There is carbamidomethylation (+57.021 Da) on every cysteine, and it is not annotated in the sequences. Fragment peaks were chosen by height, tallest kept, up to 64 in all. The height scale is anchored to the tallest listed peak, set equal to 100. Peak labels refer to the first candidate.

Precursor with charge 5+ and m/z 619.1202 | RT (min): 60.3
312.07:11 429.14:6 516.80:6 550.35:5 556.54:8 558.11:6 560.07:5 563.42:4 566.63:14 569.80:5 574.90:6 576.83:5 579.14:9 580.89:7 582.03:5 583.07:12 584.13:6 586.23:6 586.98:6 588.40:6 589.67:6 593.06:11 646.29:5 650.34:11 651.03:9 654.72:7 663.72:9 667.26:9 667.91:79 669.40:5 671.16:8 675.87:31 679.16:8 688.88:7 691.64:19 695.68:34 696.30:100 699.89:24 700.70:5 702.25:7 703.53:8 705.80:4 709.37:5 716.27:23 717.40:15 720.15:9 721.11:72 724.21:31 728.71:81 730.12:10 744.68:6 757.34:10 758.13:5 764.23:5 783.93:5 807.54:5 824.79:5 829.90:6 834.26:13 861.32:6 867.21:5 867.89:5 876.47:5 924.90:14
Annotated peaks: 807.54 (y13++); 924.90 (y15++ +PH); 312.07 (b3 +DPV); 588.40 (b5 +IY); 566.63 (b9++); 730.12 (y12-H2O++ or y18+++)
Proposed peptides: {"DPVIYRCNLLPHHRTGTKYRAYPTY": "90%"}
Calculated mass: 3090.5610 Da
Share of listed intensity explained: 7%
Bonds covered: 5 of 24
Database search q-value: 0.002
Protein: Probable glutamate--tRNA ligase, cytoplasmic (gus1, O13775)
Position in protein: 362-386
Organism: Schizosaccharomyces pombe
Observed mass: 3090.565 Da

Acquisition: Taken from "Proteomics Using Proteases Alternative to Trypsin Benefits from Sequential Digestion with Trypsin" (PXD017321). Sample species: Schizosaccharomyces pombe OY26. Recorded for this sample: strain: oy26; material: whole cell lysate; extract: in-gel digest with AspN. Enzyme: Asp-N. Measured on LTQ Orbitrap Elite (CID). Fragment masses are of low resolution, good to about 0.5 m/z.